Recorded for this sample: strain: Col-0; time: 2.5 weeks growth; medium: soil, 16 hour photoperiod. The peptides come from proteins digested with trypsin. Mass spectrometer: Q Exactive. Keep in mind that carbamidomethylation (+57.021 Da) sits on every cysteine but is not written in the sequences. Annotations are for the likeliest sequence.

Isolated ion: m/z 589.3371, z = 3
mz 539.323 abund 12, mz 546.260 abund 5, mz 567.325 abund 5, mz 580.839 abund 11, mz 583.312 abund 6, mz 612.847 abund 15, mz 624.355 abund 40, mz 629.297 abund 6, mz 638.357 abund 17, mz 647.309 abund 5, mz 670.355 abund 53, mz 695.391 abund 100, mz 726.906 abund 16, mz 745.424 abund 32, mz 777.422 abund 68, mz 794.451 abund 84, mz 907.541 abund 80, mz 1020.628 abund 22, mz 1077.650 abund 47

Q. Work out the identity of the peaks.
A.
mz,ion
567.325,y(4)+
624.355,y(5)+
695.391,y(6)+
794.451,y(7)+
907.541,y(8)+
1020.628,y(9)+
1077.650,y(10)+
539.323,y(10)++
612.847,y(11)++
670.355,y(12)++
726.906,y(13)++
777.422,y(14)++
638.357,y(12)-CH4SO++
745.424,y(14)-CH4SO++

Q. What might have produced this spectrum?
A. VITLDM[+15.9949]GLLVAGTKYR, 99%

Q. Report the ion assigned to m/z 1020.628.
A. For m/z 1020.628, the assignment is y(9)+: the last 9 residues (LLVAGTKYR), charge 1+.

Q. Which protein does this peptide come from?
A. Chaperone protein ClpC1, chloroplastic (CLPC1, Q9FI56), residues 333 to 348 (shared; other genes: 4).

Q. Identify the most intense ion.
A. It is y(6)+ at m/z 695.391: the last 6 residues (AGTKYR), charge 1+.

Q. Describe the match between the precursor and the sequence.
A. The calculated value is m/z 589.3342, and the resulting error is +4.9 ppm.